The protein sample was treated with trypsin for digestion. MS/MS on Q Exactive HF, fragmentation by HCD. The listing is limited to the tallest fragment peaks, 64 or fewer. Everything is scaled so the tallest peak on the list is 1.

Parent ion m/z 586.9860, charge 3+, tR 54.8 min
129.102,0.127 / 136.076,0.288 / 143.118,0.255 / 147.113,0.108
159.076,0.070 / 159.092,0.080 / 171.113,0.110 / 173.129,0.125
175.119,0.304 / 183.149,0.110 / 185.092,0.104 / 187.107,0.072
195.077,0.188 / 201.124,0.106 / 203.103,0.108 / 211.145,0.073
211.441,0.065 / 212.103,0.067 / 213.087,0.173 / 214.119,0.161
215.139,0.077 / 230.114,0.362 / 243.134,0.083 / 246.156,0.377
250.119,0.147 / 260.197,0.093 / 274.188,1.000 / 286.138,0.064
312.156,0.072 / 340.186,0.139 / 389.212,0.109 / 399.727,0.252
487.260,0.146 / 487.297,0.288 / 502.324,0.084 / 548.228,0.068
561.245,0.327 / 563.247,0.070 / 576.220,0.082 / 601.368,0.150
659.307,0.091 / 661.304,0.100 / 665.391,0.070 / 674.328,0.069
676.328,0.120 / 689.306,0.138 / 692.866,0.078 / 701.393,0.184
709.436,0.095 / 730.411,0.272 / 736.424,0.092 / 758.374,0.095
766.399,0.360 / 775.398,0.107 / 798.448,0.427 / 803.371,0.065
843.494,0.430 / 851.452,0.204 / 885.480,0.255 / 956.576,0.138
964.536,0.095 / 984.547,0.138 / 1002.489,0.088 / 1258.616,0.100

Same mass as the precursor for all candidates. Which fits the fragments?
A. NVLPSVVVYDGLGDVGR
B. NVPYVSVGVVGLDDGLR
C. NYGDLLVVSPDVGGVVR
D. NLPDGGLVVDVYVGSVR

C, that is, NYGDLLVVSPDVGGVVR. Count of matched b and y ions: 3 for A, 2 for B, 11 for C and 3 for D.

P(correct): 0.99
Peak identities: {"136.076": "Imm-Y", "175.119": "y1", "214.119": "int. VGG", "250.119": "a2", "274.188": "y2", "286.138": "int. GDL", "312.156": "int. PDV", "399.727": "y8++", "487.297": "y5", "563.247": "b5", "659.307": "b6-NH3", "676.328": "b6", "701.393": "y7", "758.374": "b7-NH3", "775.398": "b7", "798.448": "y8", "885.480": "y9", "984.547": "y10"}